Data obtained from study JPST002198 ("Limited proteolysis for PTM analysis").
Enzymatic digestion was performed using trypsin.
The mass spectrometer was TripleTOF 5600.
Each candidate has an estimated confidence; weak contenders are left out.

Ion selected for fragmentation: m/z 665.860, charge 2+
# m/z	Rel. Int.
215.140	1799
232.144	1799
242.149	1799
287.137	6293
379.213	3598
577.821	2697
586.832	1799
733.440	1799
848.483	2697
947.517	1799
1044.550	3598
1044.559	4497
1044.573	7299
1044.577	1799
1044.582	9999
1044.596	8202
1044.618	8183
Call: SAQPVDIQIFGR - 99%
Elemental formula: C59H95N17O18 | Explained intensity: 47% | Protein: Cell division protein ZapA (zapA, P0ADS4) | Residues whose order the peaks leave open: S1-A2, I7-I9, G11-R12
Ion assignments: y2 = 232.14, b3 = 287.14, y3 = 379.21, y10-H2O++ = 577.82, y10++ = 586.83, y6 = 733.44, y7 = 848.48, y8 = 947.52, y9 = 1044.58